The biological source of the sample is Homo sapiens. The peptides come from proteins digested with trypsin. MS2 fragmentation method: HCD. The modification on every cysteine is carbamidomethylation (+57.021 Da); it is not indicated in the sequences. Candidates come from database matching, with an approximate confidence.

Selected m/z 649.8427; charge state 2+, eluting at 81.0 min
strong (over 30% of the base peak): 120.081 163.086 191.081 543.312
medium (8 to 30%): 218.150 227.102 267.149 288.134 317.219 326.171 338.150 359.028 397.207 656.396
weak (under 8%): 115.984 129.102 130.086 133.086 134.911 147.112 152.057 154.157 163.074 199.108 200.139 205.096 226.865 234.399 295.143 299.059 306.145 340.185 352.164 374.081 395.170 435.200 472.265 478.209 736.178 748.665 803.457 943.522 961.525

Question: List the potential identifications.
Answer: [+43.0058]-FFGTFLPEVAK - 99%

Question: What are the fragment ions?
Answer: [(120.081, "imm. F"), (129.102, "y1-H2O"), (130.086, "y1-NH3"), (147.112, "y1"), (163.086, "a1"), (191.081, "b1"), (199.108, "int. PE-CO"), (200.139, "y2-H2O"), (205.096, "int. FG"), (218.150, "y2"), (227.102, "int. PE"), (288.134, "int. FGT-H2O"), (306.145, "int. FGT"), (317.219, "y3"), (326.171, "int. PEV"), (338.150, "b2"), (340.185, "int. LPE"), (395.170, "b3"), (397.207, "int. PEVA"), (472.265, "y9-H2O++"), (478.209, "b4-H2O"), (543.312, "y5"), (656.396, "y6"), (803.457, "y7"), (943.522, "y9-H2O"), (961.525, "y9")]